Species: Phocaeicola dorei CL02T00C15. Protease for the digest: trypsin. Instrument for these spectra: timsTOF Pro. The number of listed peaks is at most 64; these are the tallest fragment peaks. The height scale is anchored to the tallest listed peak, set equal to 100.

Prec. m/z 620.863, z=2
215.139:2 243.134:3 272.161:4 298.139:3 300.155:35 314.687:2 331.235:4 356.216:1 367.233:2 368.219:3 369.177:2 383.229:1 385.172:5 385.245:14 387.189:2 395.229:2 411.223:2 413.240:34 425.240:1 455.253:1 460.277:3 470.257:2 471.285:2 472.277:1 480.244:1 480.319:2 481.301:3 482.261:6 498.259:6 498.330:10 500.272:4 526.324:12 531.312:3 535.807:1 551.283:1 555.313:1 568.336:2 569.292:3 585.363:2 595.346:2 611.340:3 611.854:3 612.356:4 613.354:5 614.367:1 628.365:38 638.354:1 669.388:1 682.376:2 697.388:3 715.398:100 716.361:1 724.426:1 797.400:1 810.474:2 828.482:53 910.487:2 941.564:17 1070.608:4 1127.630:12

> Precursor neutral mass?
1239.711 Da, found by subtracting 1.00728 from the m/z and multiplying the difference by 2.

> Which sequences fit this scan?
IGELISPAEIAK 99%

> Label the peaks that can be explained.
internal-EL-CO	215.14
internal-EL	243.13
a3	272.16
internal-PAE	298.14
b3	300.16
y6^2	314.69
y3	331.24
internal-ELI	356.22
internal-SPAE	385.17
a4	385.25
b4-H2O	395.23
internal-PAEI	411.22
b4	413.24
y4	460.28
y9^2	471.29
internal-PAEIA	482.26
a5	498.33
b5	526.32
y5	531.31
y10^2	535.81
y11-H2O^2	555.31
a6	585.36
b6-H2O	595.35
y6-NH3	611.34
p-H2O^2	611.85
p-H2O^2 isotope	612.36
b6	613.35
y6	628.37
y7-H2O	697.39
y7	715.40
y8-H2O	810.47
y8	828.48
b9	910.49
y9	941.56
y10	1070.61
y11	1127.63

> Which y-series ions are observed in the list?
y3, y4, y5, y6, y7, y8, y9, y10 and y11.